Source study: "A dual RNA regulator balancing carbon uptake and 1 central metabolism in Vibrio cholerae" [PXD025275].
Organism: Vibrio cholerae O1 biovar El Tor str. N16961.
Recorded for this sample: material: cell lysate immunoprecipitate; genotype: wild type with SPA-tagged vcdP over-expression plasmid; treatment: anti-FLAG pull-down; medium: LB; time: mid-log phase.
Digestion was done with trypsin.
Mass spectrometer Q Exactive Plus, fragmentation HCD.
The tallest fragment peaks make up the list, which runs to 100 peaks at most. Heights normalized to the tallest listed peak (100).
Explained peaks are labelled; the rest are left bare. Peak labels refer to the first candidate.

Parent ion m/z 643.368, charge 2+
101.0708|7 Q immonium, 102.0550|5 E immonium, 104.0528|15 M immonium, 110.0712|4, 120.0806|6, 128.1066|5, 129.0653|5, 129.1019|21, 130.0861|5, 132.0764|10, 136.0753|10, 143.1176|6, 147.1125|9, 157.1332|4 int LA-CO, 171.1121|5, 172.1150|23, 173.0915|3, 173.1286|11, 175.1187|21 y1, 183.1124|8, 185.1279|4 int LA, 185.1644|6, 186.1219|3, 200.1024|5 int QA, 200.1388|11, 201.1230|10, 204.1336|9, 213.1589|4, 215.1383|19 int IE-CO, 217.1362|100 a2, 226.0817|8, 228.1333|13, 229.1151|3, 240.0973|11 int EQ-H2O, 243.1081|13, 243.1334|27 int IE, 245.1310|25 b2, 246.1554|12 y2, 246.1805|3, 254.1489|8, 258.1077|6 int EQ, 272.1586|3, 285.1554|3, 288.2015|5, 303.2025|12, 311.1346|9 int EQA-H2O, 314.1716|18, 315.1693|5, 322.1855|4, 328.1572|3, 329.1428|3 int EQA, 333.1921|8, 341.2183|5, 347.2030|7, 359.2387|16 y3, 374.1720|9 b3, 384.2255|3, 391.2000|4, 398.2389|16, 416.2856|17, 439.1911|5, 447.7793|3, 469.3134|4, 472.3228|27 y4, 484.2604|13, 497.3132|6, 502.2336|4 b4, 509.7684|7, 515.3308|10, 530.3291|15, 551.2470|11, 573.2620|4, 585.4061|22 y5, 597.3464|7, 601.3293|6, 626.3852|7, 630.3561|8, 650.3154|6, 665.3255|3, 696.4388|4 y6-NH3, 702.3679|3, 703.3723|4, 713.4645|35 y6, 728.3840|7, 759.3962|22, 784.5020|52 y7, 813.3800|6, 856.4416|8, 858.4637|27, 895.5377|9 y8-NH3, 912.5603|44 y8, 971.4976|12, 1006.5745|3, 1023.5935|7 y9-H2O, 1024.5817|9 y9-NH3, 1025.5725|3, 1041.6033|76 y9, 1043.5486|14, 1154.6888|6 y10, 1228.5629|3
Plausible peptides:
* MIEQAQILLAR, 99%
PTMs: none
Formula: C56H100N16O16S
Theoretical neutral mass: 1284.7224 Da
Cleavages seen: 10 of 10
Residues the ladder does not order: none